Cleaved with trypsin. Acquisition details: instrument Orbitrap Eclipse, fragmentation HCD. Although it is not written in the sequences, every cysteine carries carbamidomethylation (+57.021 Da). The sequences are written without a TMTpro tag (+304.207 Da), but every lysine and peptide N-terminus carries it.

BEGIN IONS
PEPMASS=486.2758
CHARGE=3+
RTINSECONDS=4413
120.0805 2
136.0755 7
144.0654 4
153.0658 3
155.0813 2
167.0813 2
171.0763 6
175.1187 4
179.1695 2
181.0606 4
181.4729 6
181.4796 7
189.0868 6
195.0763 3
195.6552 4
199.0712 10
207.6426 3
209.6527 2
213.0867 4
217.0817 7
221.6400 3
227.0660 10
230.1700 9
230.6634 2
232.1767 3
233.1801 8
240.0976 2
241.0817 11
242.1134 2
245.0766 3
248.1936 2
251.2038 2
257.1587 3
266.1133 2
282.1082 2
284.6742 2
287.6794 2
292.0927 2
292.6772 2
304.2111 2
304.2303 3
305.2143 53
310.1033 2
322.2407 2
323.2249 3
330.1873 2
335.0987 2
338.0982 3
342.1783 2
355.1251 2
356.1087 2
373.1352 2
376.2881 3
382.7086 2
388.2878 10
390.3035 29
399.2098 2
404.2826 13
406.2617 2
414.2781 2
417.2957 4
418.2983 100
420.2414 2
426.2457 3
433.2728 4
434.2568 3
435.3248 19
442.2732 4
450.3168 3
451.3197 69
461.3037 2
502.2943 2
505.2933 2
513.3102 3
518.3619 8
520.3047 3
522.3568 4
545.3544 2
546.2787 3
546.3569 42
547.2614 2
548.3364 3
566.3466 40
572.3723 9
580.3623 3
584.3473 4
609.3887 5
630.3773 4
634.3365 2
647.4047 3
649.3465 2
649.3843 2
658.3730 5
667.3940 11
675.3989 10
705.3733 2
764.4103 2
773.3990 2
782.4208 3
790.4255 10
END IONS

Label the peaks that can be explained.
189.09 DT-CO internal; 199.07 DT-H2O internal; 217.08 DT internal; 227.07 ED-H2O internal; 245.08 ED internal; 305.21 cleaved tag; 355.13 QED-H2O internal; 373.14 QED internal; 382.71 y4-H2O++; 390.30 a1; 418.30 b1; 451.32 y1; 518.36 a2; 546.36 b2; 548.34 y2-H2O; 566.35 y2; 647.40 a3; 649.38 y3-H2O; 658.37 b3-NH3; 667.39 y3; 675.40 b3; 764.41 y4-H2O; 773.40 b4-NH3; 782.42 y4; 790.43 b4

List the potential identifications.
LQEDTDK
Probability: 99%
Lower-ranked matches: n/a

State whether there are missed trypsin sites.
No, none.